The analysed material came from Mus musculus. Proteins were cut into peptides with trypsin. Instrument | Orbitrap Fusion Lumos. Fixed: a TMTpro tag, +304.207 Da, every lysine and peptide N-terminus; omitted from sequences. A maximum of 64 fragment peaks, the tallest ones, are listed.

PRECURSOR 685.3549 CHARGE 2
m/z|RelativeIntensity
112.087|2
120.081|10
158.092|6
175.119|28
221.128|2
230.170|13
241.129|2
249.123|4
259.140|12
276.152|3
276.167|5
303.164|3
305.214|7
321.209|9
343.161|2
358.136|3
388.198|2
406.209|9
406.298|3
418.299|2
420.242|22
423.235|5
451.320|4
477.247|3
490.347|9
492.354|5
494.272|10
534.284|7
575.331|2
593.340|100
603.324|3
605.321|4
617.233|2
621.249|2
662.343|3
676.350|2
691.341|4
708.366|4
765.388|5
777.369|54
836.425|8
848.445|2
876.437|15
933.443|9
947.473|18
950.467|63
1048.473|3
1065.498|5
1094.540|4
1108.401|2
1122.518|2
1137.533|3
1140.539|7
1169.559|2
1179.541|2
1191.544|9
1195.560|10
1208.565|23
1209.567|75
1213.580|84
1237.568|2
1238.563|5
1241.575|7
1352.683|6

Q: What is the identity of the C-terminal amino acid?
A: The residue is arginine (R).

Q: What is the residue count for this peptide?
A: Residues: 10.

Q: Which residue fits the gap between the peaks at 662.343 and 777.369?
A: The gap equals 115.026 and corresponds to aspartate (D), which has a residue mass of 115.027.

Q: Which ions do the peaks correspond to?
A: 112.087 immonium R-NH3, 120.081 immonium F, 158.092 y1-NH3, 175.119 y1, 221.128 internal FT-CO, 249.123 internal FT, 259.140 y2-NH3, 276.167 y2, 305.214 cleaved tag, 343.161 internal AGDV, 358.136 internal NAGD, 406.209 y3-NH3, 420.242 b1, 423.235 y3, 477.247 y4-NH3, 494.272 y4, 534.284 b2, 575.331 y5-H2O, 593.340 y5, 605.321 b3, 662.343 b4, 676.350 parent-H2O 2+, 691.341 y6-NH3, 708.366 y6, 765.388 y7, 777.369 b5, 836.425 y8, 848.445 a6, 876.437 b6, 933.443 y9-NH3, 947.473 b7, 950.467 y9, 1094.540 b8

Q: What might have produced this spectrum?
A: DNAGDVAFTR (confidence 99%)